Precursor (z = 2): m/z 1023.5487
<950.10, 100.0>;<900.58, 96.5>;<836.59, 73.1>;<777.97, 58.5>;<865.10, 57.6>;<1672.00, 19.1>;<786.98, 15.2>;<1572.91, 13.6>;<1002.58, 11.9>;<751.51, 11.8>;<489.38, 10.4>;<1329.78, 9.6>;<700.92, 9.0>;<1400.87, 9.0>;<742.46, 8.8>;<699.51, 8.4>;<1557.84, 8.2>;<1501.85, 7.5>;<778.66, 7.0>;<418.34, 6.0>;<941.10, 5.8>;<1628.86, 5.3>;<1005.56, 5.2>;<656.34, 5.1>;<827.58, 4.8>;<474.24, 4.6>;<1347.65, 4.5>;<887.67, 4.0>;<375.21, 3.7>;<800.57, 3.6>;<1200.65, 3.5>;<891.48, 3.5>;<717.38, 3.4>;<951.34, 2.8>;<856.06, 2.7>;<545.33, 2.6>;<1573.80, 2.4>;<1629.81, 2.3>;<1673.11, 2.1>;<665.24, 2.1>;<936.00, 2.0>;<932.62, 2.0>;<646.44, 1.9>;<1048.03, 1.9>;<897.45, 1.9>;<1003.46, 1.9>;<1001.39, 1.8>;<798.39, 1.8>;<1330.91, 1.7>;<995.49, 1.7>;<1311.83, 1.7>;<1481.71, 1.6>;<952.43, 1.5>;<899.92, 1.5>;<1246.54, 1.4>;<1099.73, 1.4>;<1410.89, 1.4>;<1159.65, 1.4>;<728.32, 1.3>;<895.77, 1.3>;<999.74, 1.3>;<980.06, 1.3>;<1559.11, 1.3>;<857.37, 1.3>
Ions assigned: [(375.21, "y4"), (474.24, "y5"), (545.33, "y6"), (646.44, "y7"), (717.38, "y8"), (1347.65, "y14"), (1557.84, "y16"), (1628.86, "y17"), (418.34, "b1"), (489.38, "b2"), (699.51, "b4"), (800.57, "b5"), (887.67, "b6"), (1002.58, "b7"), (1200.65, "b9"), (1329.78, "b10"), (1400.87, "b11"), (1501.85, "b12"), (1572.91, "b13"), (1672.00, "b14"), (1003.46, "b7 isotope"), (1330.91, "b10 isotope"), (1573.80, "b13 isotope"), (1629.81, "y17 isotope"), (1673.11, "b14 isotope")]
Top candidate: [TMTpro]-LAPITSDPTEATAVGAVE - 99%
PTMs: a TMTpro tag on the N-terminus
Chemical formula: C83[13C]7H149N19[15N]2O32
Mass error: -1.2 ppm
Explained intensity: 23%
Taxon: Homo sapiens
Neutral mass: 2045.083 Da
Cleavage: one end was not made by the enzyme

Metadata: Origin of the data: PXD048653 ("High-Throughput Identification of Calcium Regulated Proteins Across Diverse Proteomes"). This sample is of Homo sapiens origin. Proteome integral solubility alteration (PISA) thermal stability assays were used to find proteins whose thermostability changes with calcium, across human cell lysate, yeast lysate and mouse mitochondria. In these runs, HEK293T lysates treated with EGTA, calcium, magnesium or calcium plus magnesium were heated over a 42-62 °C gradient, and the soluble fractions were TMTpro-multiplexed and fractionated. Sample conditions: strain: HEK293T; material: cell lysate, soluble fraction after heating; treatment: thermal gradient 42-62 °C (PISA); fraction: 2. For digestion, trypsin was used. MS2 spectra: CID, acquired on Orbitrap Eclipse. Fragments were measured at unit resolution, so match them within 0.5 m/z.